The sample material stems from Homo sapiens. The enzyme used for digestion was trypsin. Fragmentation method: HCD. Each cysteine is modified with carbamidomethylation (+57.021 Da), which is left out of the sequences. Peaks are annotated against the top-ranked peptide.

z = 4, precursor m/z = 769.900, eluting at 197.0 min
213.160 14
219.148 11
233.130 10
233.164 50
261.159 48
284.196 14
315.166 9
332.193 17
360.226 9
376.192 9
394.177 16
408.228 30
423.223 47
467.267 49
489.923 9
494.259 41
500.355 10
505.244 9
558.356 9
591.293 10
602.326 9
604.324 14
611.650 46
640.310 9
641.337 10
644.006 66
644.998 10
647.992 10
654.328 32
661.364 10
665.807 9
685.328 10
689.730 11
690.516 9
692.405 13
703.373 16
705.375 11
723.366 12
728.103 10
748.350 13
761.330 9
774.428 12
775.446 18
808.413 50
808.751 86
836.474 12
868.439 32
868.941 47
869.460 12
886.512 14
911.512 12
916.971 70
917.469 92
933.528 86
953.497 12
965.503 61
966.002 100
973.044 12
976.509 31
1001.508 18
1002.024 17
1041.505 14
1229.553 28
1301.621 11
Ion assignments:
836.47	y7
933.53	y8 +P
467.27	y8(2+)
868.44	y15(2+)
916.97	y16(2+) +P
611.65	y16(3+)
965.50	y17(2+) +P
644.01	y17(3+)
808.41	y22(3+)
261.16	b2 +FI
408.23	b3 +F
654.33	b5 +VM(ox)
233.16	a2
360.23	internal IFV
394.18	internal FVM(ox)
423.22	internal PPVE
494.26	internal PPVEA
808.75	y22(3+) iso1
868.94	y15(2+) iso1
917.47	y16(2+) iso1
966.00	y17(2+) iso1
Top candidate: FIFVM(ox)PPVEAPPPSLHACHPPPWLAPR, 90%
Modifications: oxidation on M5
Molecular formula: C147H214N36O33S2
Theoretical neutral mass: 3075.5615 Da
Species: Homo sapiens
Precursor neutral mass: 3075.571 Da
Stretches of unproven order: F1-I2, V4-M5, P6-A10, P13-H19, P21-R27